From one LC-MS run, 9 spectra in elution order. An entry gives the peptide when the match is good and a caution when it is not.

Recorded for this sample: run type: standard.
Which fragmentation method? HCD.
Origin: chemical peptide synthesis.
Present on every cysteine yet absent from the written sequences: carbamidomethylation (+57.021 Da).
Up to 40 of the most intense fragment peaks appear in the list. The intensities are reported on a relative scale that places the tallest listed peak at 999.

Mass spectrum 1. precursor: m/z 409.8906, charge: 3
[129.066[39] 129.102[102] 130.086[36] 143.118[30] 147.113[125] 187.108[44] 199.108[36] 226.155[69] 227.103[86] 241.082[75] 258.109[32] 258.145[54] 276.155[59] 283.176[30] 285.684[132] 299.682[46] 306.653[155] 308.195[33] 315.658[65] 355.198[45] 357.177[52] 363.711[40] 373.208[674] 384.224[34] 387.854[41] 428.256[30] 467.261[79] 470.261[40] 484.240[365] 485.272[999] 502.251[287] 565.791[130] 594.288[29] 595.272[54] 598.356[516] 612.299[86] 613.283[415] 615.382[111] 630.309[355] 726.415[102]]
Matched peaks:
  147.113 y1 +K
  276.155 y2 +E
  373.208 y3 +P
  187.108 y3^2+
  502.251 y4 +E
  630.309 y5 +Q
  315.658 y5^2+
  226.155 b2 +KP
  485.272 b5 +TTG
  598.356 b6 +L
  299.682 b6^2+
  726.415 b7 +Q
  363.711 b7^2+
  129.102 y1-H2O
  130.086 y1-NH3
  258.145 y2-H2O
  355.198 y3-H2O
  484.240 y4-H2O
  612.299 y5-H2O
  613.283 y5-NH3
  306.653 y5-H2O^2+
  467.261 b5-H2O
  199.108 internal-PT
  227.103 internal-EP
  258.109 internal-QE
  357.177 internal-PTTG
  470.261 internal-PTTGL
Best match: KPTTGLQEPEK
Posterior probability: 0.99
PTMs: none
Monoisotopic mass: 1226.6507 Da
Bond coverage: 7 of 10

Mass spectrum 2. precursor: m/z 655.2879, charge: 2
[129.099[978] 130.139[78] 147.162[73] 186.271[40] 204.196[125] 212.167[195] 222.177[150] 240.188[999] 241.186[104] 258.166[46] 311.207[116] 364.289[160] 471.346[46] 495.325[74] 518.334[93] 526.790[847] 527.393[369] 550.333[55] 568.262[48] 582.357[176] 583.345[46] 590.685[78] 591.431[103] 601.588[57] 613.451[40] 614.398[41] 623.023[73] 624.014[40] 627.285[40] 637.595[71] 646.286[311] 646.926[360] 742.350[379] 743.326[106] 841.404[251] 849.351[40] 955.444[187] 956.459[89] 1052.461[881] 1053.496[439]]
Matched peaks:
  646.286 p-H2O^2+
Best match: EKPNVCSMCGK
Posterior probability: 0.60

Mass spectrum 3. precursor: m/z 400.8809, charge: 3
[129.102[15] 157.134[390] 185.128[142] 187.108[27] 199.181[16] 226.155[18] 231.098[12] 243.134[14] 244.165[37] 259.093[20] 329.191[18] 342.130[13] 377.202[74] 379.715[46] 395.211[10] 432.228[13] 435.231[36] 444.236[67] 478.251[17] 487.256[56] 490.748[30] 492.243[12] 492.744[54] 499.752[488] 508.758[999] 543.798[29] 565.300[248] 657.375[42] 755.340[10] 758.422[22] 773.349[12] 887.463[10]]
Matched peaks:
  244.165 y2 +PK
  432.228 y4 +GM
  657.375 y6 +PK
  329.191 y6^2+
  758.422 y7 +T
  379.715 y7^2+
  887.463 y8 +E
  444.236 y8^2+
  508.758 y9^2+ +E
  565.300 y10^2+ +L
  377.202 y10^3+
  185.128 b2 +AL
  129.102 y1-H2O
  226.155 y2-H2O
  435.231 y8-H2O^2+
  499.752 y9-H2O^2+
  157.134 a2
  231.098 internal-ET
  243.134 internal-LE
  259.093 internal-EE
Best match: ALEETPKGMPK
Posterior probability: 0.99
PTMs: none
Monoisotopic mass: 1199.6220 Da
Bond coverage: 7 of 10

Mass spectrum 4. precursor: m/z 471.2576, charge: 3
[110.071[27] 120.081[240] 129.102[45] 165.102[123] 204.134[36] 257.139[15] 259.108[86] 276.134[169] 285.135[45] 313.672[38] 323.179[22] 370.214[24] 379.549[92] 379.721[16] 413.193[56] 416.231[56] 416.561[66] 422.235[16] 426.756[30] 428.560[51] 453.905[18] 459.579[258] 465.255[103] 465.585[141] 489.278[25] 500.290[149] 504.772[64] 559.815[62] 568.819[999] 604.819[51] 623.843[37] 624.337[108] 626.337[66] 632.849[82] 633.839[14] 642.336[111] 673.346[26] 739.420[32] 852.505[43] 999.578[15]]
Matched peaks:
  204.134 y2 +GK
  489.278 y4 +RE
  626.337 y5 +H
  313.672 y5^2+
  739.420 y6 +L
  370.214 y6^2+
  852.505 y7 +L
  426.756 y7^2+
  999.578 y8 +F
  500.290 y8^2+
  568.819 y9^2+ +H
  379.549 y9^3+
  632.849 y10^2+ +Q
  422.235 y10^3+
  276.134 b2 +FQ
  413.193 b3 +H
  673.346 b5 +FL
  604.819 b9^2+
  129.102 y1-H2O
  559.815 y9-H2O^2+
  623.843 y10-H2O^2+
  259.108 b2-NH3
  465.255 p-H2O^3+
  465.585 p-NH3^3+
  257.139 internal-HF-CO
  285.135 internal-HF
  110.071 immonium H
  120.081 immonium F
Best match: FQHFLLHREGK
Posterior probability: 0.99
PTMs: none
Monoisotopic mass: 1410.7521 Da
Bond coverage: 8 of 10

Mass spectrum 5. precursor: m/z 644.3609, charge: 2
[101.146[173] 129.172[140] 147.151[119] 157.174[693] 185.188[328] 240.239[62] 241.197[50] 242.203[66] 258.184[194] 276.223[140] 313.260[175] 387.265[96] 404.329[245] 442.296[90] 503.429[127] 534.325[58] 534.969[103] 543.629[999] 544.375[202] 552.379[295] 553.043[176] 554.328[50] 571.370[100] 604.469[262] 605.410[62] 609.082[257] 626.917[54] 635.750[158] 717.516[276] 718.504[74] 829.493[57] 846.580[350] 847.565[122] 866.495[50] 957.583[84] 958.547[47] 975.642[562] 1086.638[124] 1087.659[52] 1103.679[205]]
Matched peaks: nothing assigned
Best match: ALQEELTVKEK
Posterior probability: 0.60

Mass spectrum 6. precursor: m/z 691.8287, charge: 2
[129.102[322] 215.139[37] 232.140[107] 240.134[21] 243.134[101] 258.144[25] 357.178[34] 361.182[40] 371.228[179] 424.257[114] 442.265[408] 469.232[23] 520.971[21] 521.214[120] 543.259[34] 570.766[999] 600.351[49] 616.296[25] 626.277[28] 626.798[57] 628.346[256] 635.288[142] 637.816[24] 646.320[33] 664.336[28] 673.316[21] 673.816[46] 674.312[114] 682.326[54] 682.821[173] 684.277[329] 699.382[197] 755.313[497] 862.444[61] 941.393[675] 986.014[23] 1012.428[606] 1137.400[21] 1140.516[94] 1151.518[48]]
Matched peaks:
  232.140 y2 +GR
  361.182 y3 +E
  521.214 y4 +C
  684.277 y5 +Y
  755.313 y6 +A
  941.393 y7 +W
  1012.428 y8 +A
  1140.516 y9 +K
  570.766 y9^2+
  635.288 y10^2+ +E
  243.134 b2 +LE
  371.228 b3 +K
  442.265 b4 +A
  628.346 b5 +W
  699.382 b6 +A
  862.444 b7 +Y
  1151.518 b9 +CE
  626.277 y10-H2O^2+
  424.257 b4-H2O
  215.139 a2
  600.351 a5
  682.821 p-H2O^2+
  240.134 internal-EK-H2O
  258.144 internal-EK
Best match: LEKAWAYCEGR
Posterior probability: 0.99
PTMs: only the fixed ones
Monoisotopic mass: 1381.6449 Da
Bond coverage: 9 of 10

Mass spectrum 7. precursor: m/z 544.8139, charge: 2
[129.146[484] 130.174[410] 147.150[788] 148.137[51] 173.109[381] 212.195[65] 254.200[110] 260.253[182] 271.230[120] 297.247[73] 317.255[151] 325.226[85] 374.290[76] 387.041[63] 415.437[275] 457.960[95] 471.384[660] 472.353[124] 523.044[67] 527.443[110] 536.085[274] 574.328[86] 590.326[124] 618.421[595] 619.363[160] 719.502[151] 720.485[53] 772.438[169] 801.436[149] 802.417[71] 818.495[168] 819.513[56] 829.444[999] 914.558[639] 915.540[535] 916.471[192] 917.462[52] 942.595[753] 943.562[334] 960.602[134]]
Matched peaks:
  829.444 b9
  801.436 y8-NH3
Best match: GGRVTFPGGLK
Posterior probability: 0.60

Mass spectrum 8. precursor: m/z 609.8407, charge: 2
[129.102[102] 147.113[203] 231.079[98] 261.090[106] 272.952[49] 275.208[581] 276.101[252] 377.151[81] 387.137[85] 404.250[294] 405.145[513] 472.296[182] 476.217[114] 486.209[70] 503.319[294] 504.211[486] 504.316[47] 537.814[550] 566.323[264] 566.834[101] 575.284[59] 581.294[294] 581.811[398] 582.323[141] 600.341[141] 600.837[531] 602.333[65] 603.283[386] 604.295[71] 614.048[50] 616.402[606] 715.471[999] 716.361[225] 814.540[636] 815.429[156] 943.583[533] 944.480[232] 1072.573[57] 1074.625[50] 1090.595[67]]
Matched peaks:
  147.113 y1 +K
  275.208 y2 +K
  404.250 y3 +E
  503.319 y4 +V
  616.402 y5 +L
  715.471 y6 +V
  814.540 y7 +V
  943.583 y8 +E
  472.296 y8^2+
  1074.625 y9 +M
  537.814 y9^2+
  566.323 y10^2+ +G
  276.101 b3 +SGM
  405.145 b4 +E
  504.211 b5 +V
  603.283 b6 +V
  716.361 b7 +L
  815.429 b8 +V
  944.480 b9 +E
  1072.573 b10 +K
  129.102 y1-H2O
  387.137 b4-H2O
  377.151 a4
  476.217 a5
  575.284 a6
  600.837 p-H2O^2+
  261.090 internal-ME
Best match: SGMEVVLVEKK
Posterior probability: 0.99
PTMs: none
Monoisotopic mass: 1217.6690 Da
Bond coverage: 10 of 10

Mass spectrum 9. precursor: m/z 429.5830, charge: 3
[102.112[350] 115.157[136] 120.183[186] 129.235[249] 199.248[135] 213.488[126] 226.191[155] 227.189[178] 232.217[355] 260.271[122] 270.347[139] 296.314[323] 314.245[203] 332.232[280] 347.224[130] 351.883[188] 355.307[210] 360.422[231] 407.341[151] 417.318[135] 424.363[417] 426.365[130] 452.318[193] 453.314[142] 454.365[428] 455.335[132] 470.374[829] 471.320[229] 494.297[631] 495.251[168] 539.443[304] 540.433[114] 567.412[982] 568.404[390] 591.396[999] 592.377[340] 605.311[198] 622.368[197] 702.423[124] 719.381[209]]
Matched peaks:
  494.297 y4
Best match: KLLDPEPSFLK
Posterior probability: 0.60